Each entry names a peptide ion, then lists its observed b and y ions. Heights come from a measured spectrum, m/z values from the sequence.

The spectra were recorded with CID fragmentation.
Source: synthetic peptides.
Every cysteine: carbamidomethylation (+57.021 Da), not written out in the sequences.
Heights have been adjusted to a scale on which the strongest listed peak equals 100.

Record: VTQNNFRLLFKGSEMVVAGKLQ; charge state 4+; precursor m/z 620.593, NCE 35
• 932.991 — 100 (b16^2+)
• 883.456 — 64 (b15^2+)
• 679.715 — 47 (y18^3+)
• 516.314 — 36 (y5)
• 445.277 — 31 (y4)
• 760.416 — 20 (y20^3+)
• 817.936 — 13 (b14^2+)
• 982.525 — 12 (b17^2+)
• 308.195 — 12 (y6^2+)
• 794.098 — 12 (y21^3+)
• 589.307 — 10 (b15^3+)
• 740.737 — 6 (b20^3+)
• 714.451 — 5 (y7)
• 559.797 — 5 (y11^2+)
• 543.806 — 5 (b9^2+)
• 717.730 — 4 (y19^3+)
• 810.463 — 4 (y15^2+)
• 557.268 — 3 (b5)
• 698.038 — 3 (b19^3+)
• 704.336 — 3 (b6)
• 697.379 — 3 (y13^2+)
• 753.921 — 3 (y14^2+)
• 540.644 — 2 (y15^3+)
• 860.437 — 2 (b7)
• 1086.605 — 2 (b9)
• 1233.674 — 2 (b10)
• 531.287 — 2 (y10^2+)
• 615.382 — 2 (y6)
• 388.255 — 2 (y3)
• 258.661 — 2 (y5^2+)
• 487.264 — 2 (b8^2+)
• 845.491 — 2 (y8)
• 201.123 — 2 (b2)
• 1018.043 — 1 (b18^2+)
• 974.534 — 1 (y9)
• 502.950 — 1 (y14^3+)
• 973.521 — 1 (b8)
• 260.160 — 1 (y2)
• 430.722 — 1 (b7^2+)
• 423.249 — 1 (y8^2+)
• 329.182 — 1 (b3)
• 443.225 — 1 (b4)
• 1118.587 — 1 (y11)
• 1046.554 — 1 (b19^2+)
• 1110.602 — 1 (b20^2+)
• 416.232 — 1 (y12^3+)
• 465.255 — 1 (y13^3+)
• 623.845 — 1 (y12^2+)
• 454.594 — 1 (b11^3+)
• 1061.566 — 1 (y10)
• 223.142 — 1 (y4^2+)
• 1019.069 — 1 (y18^2+)
• 617.341 — 1 (b10^2+)
• 1361.769 — 1 (b11)
• 1246.682 — 1 (y12)
• 1190.644 — 1 (y21^2+)

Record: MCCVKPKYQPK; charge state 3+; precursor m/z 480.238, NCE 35
• 654.334 — 100 (y10^2+)
• 574.318 — 53 (y9^2+)
• 292.078 — 9 (b2)
• 760.435 — 7 (y6)
• 444.769 — 7 (y7^2+)
• 380.721 — 7 (y6^2+)
• 494.303 — 5 (y8^2+)
• 646.801 — 4 (b10^2+)
• 452.109 — 3 (b3)
• 244.166 — 3 (y2)
• 551.177 — 2 (b4)
• 535.287 — 2 (y4)
• 452.714 — 2 (b7^2+)
• 598.275 — 2 (b9^2+)
• 904.420 — 2 (b7)
• 372.224 — 1 (y3)
• 663.382 — 1 (y5)
• 888.530 — 1 (y7)
• 388.666 — 1 (b6^2+)
• 534.245 — 1 (b8^2+)
• 679.272 — 1 (b5)
• 776.325 — 1 (b6)
• 268.147 — 1 (y4^2+)
• 987.599 — 1 (y8)
• 147.113 — 1 (y1)
• 340.140 — 1 (b5^2+)
• 332.195 — 1 (y5^2+)
• 1067.484 — 1 (b8)
• 1195.542 — 1 (b9)

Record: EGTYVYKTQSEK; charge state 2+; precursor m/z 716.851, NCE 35
• 883.452 — 100 (y7)
• 982.520 — 36 (y8)
• 592.294 — 34 (y5)
• 652.330 — 33 (y11^2+)
• 573.295 — 22 (y9^2+)
• 623.819 — 14 (y10^2+)
• 363.187 — 9 (y3)
• 1145.584 — 8 (y9)
• 491.246 — 7 (y4)
• 491.764 — 7 (y8^2+)
• 1286.590 — 6 (b11)
• 550.251 — 6 (b5)
• 720.389 — 5 (y6)
• 1070.515 — 4 (b9)
• 643.799 — 4 (b11^2+)
• 451.182 — 4 (b4)
• 288.119 — 3 (b3)
• 942.457 — 3 (b8)
• 841.409 — 3 (b7)
• 1157.547 — 2 (b10)
• 276.155 — 2 (y2)
• 442.230 — 2 (y7^2+)
• 421.208 — 1 (b7^2+)
• 1246.631 — 1 (y10)
• 1303.653 — 1 (y11)
• 579.277 — 1 (b10^2+)

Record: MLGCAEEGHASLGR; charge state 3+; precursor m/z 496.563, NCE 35
• 622.278 — 100 (y12^2+)
• 678.820 — 21 (y13^2+)
• 245.132 — 6 (b2)
• 513.752 — 4 (y10^2+)
• 593.767 — 4 (y11^2+)
• 478.233 — 3 (y9^2+)
• 349.191 — 1 (y7^2+)
• 413.712 — 1 (y8^2+)
• 432.257 — 1 (y4)
• 302.153 — 1 (b3)
• 462.184 — 1 (b4)
• 503.294 — 1 (y5)
• 697.374 — 1 (y7)
• 791.306 — 1 (b7)
• 533.221 — 1 (b5)
• 662.264 — 1 (b6)
• 826.417 — 1 (y8)
• 232.140 — 1 (y2)
• 173.116 — 1 (y3^2+)
• 320.680 — 1 (y6^2+)
• 345.224 — 1 (y3)
• 628.774 — 1 (b12^2+)
• 640.353 — 1 (y6)
• 175.119 — 1 (y1)
• 955.459 — 1 (y9)
• 528.716 — 1 (b10^2+)
• 1026.496 — 1 (y10)
• 572.232 — 1 (b11^2+)
• 657.284 — 1 (b13^2+)
• 216.632 — 1 (y4^2+)
• 252.150 — 1 (y5^2+)
• 848.328 — 1 (b8)
• 985.387 — 1 (b9)

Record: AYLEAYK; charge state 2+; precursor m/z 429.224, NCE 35
• 623.340 — 100 (y5)
• 235.108 — 30 (b2)
• 510.256 — 15 (y4)
• 348.192 — 6 (b3)
• 711.335 — 3 (b6)
• 786.403 — 3 (y6)
• 381.213 — 3 (y3)
• 310.176 — 2 (y2)
• 477.234 — 2 (b4)
• 312.174 — 2 (y5^2+)
• 393.705 — 2 (y6^2+)
• 147.113 — 1 (y1)
• 548.271 — 1 (b5)

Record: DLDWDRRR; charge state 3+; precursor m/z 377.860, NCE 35
• 452.231 — 100 (y6^2+)
• 244.164 — 91 (y3^2+)
• 394.717 — 42 (y5^2+)
• 229.118 — 25 (b2)
• 344.145 — 14 (b3)
• 301.678 — 14 (y4^2+)
• 175.119 — 12 (y1)
• 645.251 — 9 (b5)
• 508.773 — 5 (y7^2+)
• 479.230 — 5 (b7^2+)
• 530.225 — 5 (b4)
• 331.220 — 2 (y2)
• 166.114 — 1 (y2^2+)
• 487.321 — 1 (y3)
• 801.353 — 1 (b6)
• 401.180 — 1 (b6^2+)

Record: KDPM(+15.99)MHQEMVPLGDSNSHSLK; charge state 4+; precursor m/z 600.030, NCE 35
• 577.794 — 100 (y11^2+)
• 718.664 — 100 (y19^3+)
• 572.733 — 82 (b9^2+)
• 757.369 — 71 (y14^2+)
• 547.935 — 65 (y15^3+)
• 622.267 — 59 (b10^2+)
• 593.621 — 53 (y16^3+)
• 571.320 — 49 (y5)
• 571.586 — 49 (b15^3+)
• 386.701 — 38 (y7^2+)
• 713.308 — 35 (b19^3+)
• 685.363 — 34 (y6)
• 944.443 — 30 (y9)
• 813.360 — 28 (b14^2+)
• 542.576 — 27 (b14^3+)
• 772.395 — 26 (y7)
• 727.335 — 26 (b12^2+)
• 686.313 — 23 (y18^3+)
• 887.422 — 21 (y8)
• 444.215 — 19 (y8^2+)
• 472.725 — 19 (y9^2+)
• 755.846 — 19 (b13^2+)
• 507.213 — 15 (b8^2+)
• 347.229 — 15 (y3)
• 627.328 — 14 (y12^2+)
• 670.793 — 14 (b11^2+)
• 485.226 — 13 (b12^3+)
• 1154.580 — 12 (y11)
• 684.297 — 11 (b18^3+)
• 484.288 — 11 (y4)
• 341.182 — 11 (b3)
• 692.848 — 10 (y13^2+)
• 751.003 — 10 (b20^3+)
• 856.876 — 10 (b15^2+)
• 821.399 — 9 (y15^2+)
• 488.217 — 9 (b4)
• 244.129 — 9 (b2)
• 756.317 — 9 (b6)
• 385.532 — 8 (y11^3+)
• 442.691 — 7 (b7^2+)
• 637.301 — 7 (y17^3+)
• 447.531 — 6 (b11^3+)
• 1243.527 — 6 (b10)
• 343.185 — 6 (y6^2+)
• 504.233 — 6 (b13^3+)
• 505.249 — 6 (y14^3+)
• 638.611 — 5 (b17^3+)
• 609.601 — 5 (b16^3+)
• 260.197 — 5 (y2)
• 619.258 — 5 (b5)
• 310.133 — 4 (b5^2+)
• 229.126 — 4 (y6^3+)
• 1057.527 — 4 (y10)
• 258.136 — 3 (y7^3+)
• 1013.418 — 3 (b8)
• 415.180 — 3 (b10^3+)
• 353.181 — 3 (y10^3+)
• 957.413 — 3 (b17^2+)
• 315.486 — 3 (y9^3+)
• 462.234 — 3 (y13^3+)
• 286.164 — 2 (y5^2+)
• 338.477 — 2 (b8^3+)
• 955.448 — 2 (y17^2+)
• 418.554 — 2 (y12^3+)
• 1025.943 — 2 (b18^2+)
• 382.158 — 1 (b9^3+)
• 884.375 — 1 (b7)
• 1253.648 — 1 (y12)
• 913.897 — 1 (b16^2+)
• 171.095 — 1 (b3^2+)
• 1144.458 — 1 (b9)
• 1069.459 — 1 (b19^2+)
• 174.118 — 1 (y3^2+)

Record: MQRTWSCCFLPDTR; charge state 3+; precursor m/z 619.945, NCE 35
• 488.246 — 100 (y4)
• 685.794 — 57 (b10^2+)
• 276.167 — 35 (y2)
• 601.330 — 33 (y5)
• 748.399 — 24 (y6)
• 799.864 — 16 (y12^2+)
• 791.834 — 14 (b12^2+)
• 555.718 — 12 (b8^2+)
• 908.429 — 10 (y7)
• 534.734 — 8 (y8^2+)
• 863.893 — 7 (y13^2+)
• 703.334 — 7 (b5)
• 244.627 — 7 (y4^2+)
• 790.366 — 7 (b6)
• 629.252 — 6 (b9^2+)
• 578.250 — 6 (y9^2+)
• 475.702 — 5 (b7^2+)
• 950.397 — 5 (b7)
• 454.718 — 4 (y7^2+)
• 416.207 — 4 (b3)
• 260.106 — 4 (b2)
• 517.255 — 3 (b4)
• 1370.580 — 3 (b10)
• 301.169 — 2 (y5^2+)
• 391.194 — 2 (y3)
• 1257.496 — 2 (b9)
• 1068.460 — 1 (y8)
• 721.813 — 1 (y11^2+)
• 1110.428 — 1 (b8)
• 395.687 — 1 (b6^2+)
• 734.320 — 1 (b11^2+)
• 842.357 — 1 (b13^2+)
• 352.171 — 1 (b5^2+)
• 259.131 — 1 (b4^2+)
• 1155.492 — 1 (y9)
• 374.703 — 1 (y6^2+)
• 175.119 — 1 (y1)
• 196.100 — 1 (y3^2+)

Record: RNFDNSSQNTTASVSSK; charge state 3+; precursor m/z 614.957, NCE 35
• 582.755 — 100 (b10^2+)
• 679.362 — 62 (y7)
• 578.314 — 55 (y6)
• 532.231 — 43 (b9^2+)
• 894.453 — 42 (y9)
• 780.410 — 33 (y8)
• 507.277 — 32 (y5)
• 821.354 — 30 (b7)
• 475.210 — 29 (b8^2+)
• 321.177 — 27 (y3)
• 633.279 — 26 (b11^2+)
• 668.797 — 22 (b12^2+)
• 734.322 — 22 (b6)
• 949.412 — 21 (b8)
• 647.290 — 18 (b5)
• 511.759 — 18 (y10^2+)
• 533.247 — 15 (b4)
• 598.791 — 15 (y12^2+)
• 420.245 — 12 (y4)
• 367.664 — 12 (b6^2+)
• 447.730 — 11 (y9^2+)
• 712.313 — 11 (b13^2+)
• 555.275 — 10 (y11^2+)
• 411.180 — 10 (b7^2+)
• 1022.511 — 8 (y10)
• 1063.455 — 7 (b9)
• 713.326 — 5 (y14^2+)
• 234.145 — 5 (y2)
• 848.880 — 4 (b16^2+)
• 418.220 — 3 (b3)
• 324.148 — 2 (b5^2+)
• 340.185 — 2 (y7^2+)
• 786.860 — 2 (y15^2+)
• 271.151 — 2 (b2)
• 1164.503 — 1 (b10)
• 1109.543 — 1 (y11)
• 267.127 — 1 (b4^2+)
• 843.882 — 1 (y16^2+)
• 1196.575 — 1 (y12)
• 254.142 — 1 (y5^2+)

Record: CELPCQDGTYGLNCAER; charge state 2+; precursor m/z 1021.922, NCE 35
• 820.843 — 100 (y14^2+)
• 877.385 — 35 (y15^2+)
• 1640.679 — 28 (y14)
• 819.378 — 24 (y7)
• 1140.510 — 19 (y10)
• 649.272 — 14 (y5)
• 982.441 — 13 (y8)
• 1255.537 — 10 (y11)
• 403.165 — 9 (b3)
• 1224.466 — 8 (b10)
• 903.333 — 7 (b7)
• 1394.572 — 5 (b12)
• 1383.596 — 5 (y12)
• 535.229 — 4 (y4)
• 762.356 — 3 (y6)
• 1083.489 — 3 (y9)
• 1061.403 — 3 (b9)
• 788.307 — 3 (b6)
• 1508.615 — 2 (b13)
• 1868.725 — 2 (b16)
• 375.199 — 2 (y3)
• 1543.626 — 1 (y13)
• 960.355 — 1 (b8)
• 1753.763 — 1 (y15)
• 1281.487 — 1 (b11)
• 290.081 — 1 (b2)
• 660.248 — 1 (b5)
• 772.317 — 1 (y13^2+)
• 1668.645 — 1 (b14)
• 1739.682 — 1 (b15)
• 304.162 — 1 (y2)
• 692.302 — 1 (y12^2+)
• 628.272 — 1 (y11^2+)
• 941.907 — 1 (y16^2+)
• 542.248 — 1 (y9^2+)
• 491.724 — 1 (y8^2+)